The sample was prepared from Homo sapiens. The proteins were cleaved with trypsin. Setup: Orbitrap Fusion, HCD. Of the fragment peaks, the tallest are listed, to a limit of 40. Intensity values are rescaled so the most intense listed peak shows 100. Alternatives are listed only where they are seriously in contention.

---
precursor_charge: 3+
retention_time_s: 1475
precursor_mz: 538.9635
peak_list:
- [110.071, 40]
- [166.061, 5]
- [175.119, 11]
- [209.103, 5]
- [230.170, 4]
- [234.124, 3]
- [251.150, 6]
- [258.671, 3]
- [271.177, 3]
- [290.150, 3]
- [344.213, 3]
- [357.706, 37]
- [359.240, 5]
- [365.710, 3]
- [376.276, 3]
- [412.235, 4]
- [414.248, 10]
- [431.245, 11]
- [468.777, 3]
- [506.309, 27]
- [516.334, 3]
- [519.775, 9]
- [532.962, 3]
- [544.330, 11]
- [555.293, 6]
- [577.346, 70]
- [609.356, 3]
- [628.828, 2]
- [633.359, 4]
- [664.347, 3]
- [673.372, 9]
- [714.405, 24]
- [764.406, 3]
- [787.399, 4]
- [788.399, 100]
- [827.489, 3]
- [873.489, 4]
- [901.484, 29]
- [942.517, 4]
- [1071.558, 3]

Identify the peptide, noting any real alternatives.
- (+229.16)-NSIEDIHAFAIR (0.99)

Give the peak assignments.
788.40  b5+
577.35  y5+
110.07  H immonium
357.71  y6++
901.48  b6+
506.31  y4+
714.41  y6+
431.25  b2+
175.12  y1+
544.33  b3+
414.25  y7++
519.78  b7++
673.37  b4+
251.15  int IH
555.29  b8++
209.10  int HA
359.24  y3+
230.17  whole tag
873.49  a6+
942.52  y8+
1071.56  y9+
344.21  b1+
271.18  y2-NH3+
827.49  y7+
664.35  b10++
532.96  prec-H2O+++
290.15  int AFA
516.33  a3+
628.83  b9++

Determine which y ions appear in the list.
y1, y3, y4, y5, y6, y7, y8 and y9.

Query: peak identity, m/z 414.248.
m/z 414.248 is assigned as y7++, that is, the last 7 residues (IHAFAIR), charge 2+.

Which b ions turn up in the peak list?
b1, b2, b3, b4, b5, b6, b7, b8, b9 and b10.